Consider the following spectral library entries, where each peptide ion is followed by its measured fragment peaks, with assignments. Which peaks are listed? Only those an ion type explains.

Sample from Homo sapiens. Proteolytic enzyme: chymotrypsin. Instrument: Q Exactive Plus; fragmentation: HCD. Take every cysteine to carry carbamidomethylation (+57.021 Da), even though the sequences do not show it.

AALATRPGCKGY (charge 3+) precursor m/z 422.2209
115.087 539 a2
136.076 343 Imm-Y
143.081 343 b2
157.134 289 AL-CO internal
182.081 199 y1
185.129 161 AL internal
239.103 142 y2
256.165 67 b3
329.193 82 ATR internal
367.198 73 y3
442.279 89 LATR internal
443.207 88 PGCK internal
469.729 259 y8²⁺
496.243 66 y9-H2O²⁺
505.247 999 y9²⁺
561.789 517 y10²⁺
597.308 106 y11²⁺
681.306 128 y6
938.443 74 y8
1009.488 88 y9
Estimated confidence: 99%

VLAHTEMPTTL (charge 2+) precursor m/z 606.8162
102.055 263 Imm-E
110.072 682 Imm-H
132.102 465 y1
185.165 207 a2
215.139 378 y2-H2O
233.149 617 y2
421.257 210 b4
651.342 470 b6
764.376 320 b7-H2O
782.385 999 b7
962.467 252 b9-H2O
Estimated confidence: 99%

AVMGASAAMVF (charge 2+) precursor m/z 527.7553
104.053 275 Imm-M
120.081 999 Imm-F
143.118 290 a2
166.086 893 y1
171.112 182 b2
203.084 48 AM internal
230.113 60 ASA internal
265.155 177 y2
517.244 48 b6
570.270 160 b7-H2O
588.280 118 b7
641.313 133 b8-H2O
659.314 234 b8
772.344 72 b9-H2O
Estimated confidence: 99%

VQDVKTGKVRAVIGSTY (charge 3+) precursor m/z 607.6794
136.076 689 Imm-Y
171.113 91 AV internal
182.081 999 y1
211.107 100 b2-NH3
228.134 269 b2
265.119 87 y2-H2O
283.128 372 y2
343.160 324 b3
442.228 82 b4
641.385 215 b12²⁺
697.924 205 b13²⁺
726.436 236 b14²⁺
760.948 379 b15-H2O²⁺
769.954 452 b15²⁺
811.474 209 b16-H2O²⁺
811.972 231 b16-H2O²⁺+i
820.476 273 b16²⁺
Estimated confidence: 99%